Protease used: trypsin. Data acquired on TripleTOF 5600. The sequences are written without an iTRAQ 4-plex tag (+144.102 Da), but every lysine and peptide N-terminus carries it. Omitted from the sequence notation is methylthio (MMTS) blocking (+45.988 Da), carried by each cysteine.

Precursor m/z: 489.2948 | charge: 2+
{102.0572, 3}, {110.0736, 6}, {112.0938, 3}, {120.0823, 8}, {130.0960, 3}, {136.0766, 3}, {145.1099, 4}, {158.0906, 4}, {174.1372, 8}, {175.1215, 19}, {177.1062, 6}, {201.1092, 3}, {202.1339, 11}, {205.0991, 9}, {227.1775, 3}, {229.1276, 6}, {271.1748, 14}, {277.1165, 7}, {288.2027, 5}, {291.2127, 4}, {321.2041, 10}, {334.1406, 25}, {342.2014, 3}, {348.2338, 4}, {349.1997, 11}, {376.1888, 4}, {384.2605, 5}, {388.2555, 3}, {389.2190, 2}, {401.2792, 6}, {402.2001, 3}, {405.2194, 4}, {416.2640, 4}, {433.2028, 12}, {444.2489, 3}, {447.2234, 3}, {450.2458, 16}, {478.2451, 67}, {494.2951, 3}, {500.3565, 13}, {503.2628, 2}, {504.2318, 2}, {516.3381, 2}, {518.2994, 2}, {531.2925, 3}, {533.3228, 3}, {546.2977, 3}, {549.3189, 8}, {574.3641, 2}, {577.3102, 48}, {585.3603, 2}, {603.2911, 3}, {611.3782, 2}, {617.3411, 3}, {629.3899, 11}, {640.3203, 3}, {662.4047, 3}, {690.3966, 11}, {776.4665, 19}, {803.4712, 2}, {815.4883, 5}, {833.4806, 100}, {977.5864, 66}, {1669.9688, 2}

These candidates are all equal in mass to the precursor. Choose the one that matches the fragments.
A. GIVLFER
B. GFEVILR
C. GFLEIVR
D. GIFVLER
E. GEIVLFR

The answer is B.

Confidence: firm, 99%
Peak identities:
478.2451	b3
977.5864	precursor
577.3102	b4
776.4665	y6
175.1215	y1
450.2458	a3
271.1748	y2-NH3
500.3565	y4
690.3966	b5
349.1997	b2
629.3899	y5
202.1339	b1
321.2041	a2
549.3189	a4
174.1372	a1
120.0823	immonium F
277.1165	int(FE)
401.2792	y3
288.2027	y2
384.2605	y3-NH3
376.1888	int(FEV)
145.1099	tag ion
158.0906	y1-NH3
227.1775	int(IL)
662.4047	a5
342.2014	int(EVI)
611.3782	y5-H2O
803.4712	b6